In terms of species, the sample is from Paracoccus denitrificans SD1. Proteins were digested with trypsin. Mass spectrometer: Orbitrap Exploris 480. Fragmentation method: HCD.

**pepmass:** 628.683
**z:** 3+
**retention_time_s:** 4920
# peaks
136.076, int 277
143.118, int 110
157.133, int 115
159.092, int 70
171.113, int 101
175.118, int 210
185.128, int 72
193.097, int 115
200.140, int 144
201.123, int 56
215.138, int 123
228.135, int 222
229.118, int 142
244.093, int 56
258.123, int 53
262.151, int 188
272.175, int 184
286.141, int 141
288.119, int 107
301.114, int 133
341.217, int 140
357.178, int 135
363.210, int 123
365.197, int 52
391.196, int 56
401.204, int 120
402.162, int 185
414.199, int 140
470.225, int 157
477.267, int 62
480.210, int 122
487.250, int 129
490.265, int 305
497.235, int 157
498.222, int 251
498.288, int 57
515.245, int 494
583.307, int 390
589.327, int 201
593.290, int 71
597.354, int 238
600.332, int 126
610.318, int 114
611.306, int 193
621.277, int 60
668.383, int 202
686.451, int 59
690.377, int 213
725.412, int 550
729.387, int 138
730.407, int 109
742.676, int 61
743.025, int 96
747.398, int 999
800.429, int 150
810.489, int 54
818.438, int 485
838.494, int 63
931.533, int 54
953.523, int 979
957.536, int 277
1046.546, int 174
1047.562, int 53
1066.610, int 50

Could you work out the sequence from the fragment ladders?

Since the precursor at m/z 628.683 has charge 3+, its neutral mass is 1883.027 Da.

Beginning at water plus a proton (19.018), read the y ions from the C-terminus:
y1 175.118: +156.100 = R
y2 262.151: +87.033 = S
y3 391.196: +129.045 = E
y4 490.265: +99.069 = V
y5 589.327: +99.062 = V
y6 690.377: +101.050 = T
y7 747.398: +57.021 = G
y8 818.438: +71.040 = A
y9 931.533: +113.095 = L/I
y10 1046.546: +115.013 = D
From the final y ion to the whole peptide (MH+): 837.49 = an open gap

b ladder, read from the N-terminal end, beginning with a proton (1.007):
b? 498.288: +497.281 = an open gap
b? 597.354: +99.066 = V
b? 668.383: +71.029 = A
b? 725.412: +57.029 = G
b? 838.494: +113.082 = L/I
b? 953.523: +115.029 = D
b? 1066.610: +113.087 = L/I

Together the steps give (497.281 Da)VAGLDLAGTVVESR, with each open stretch written as its mass. L is written for L/I.

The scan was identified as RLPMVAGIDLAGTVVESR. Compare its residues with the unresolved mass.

Gap 497.281 -> RLPM (497.278)
Peptide mass: 1883.030 Da (calculated).

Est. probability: 99%
Assignments:
ion	m/z
internal-VA-CO	143.118
internal-LA-CO	157.133
internal-VA	171.113
y1	175.118
internal-LA	185.128
internal-TV	201.123
internal-VAG	228.135
internal-ID	229.118
y2	262.151
internal-GID	286.141
internal-VAGI	341.217
internal-AGID	357.178
b7^2	363.210
y7-H2O^2	365.197
y3	391.196
y8-NH3^2	401.204
b9^2	477.267
y4	490.265
b4	498.288
y5	589.327
b5	597.354
b6	668.383
y6	690.377
b7	725.412
y7-H2O	729.387
y7	747.398
y8-H2O	800.429
y8	818.438
b8	838.494
y9	931.533
b9	953.523
y10	1046.546
b10	1066.610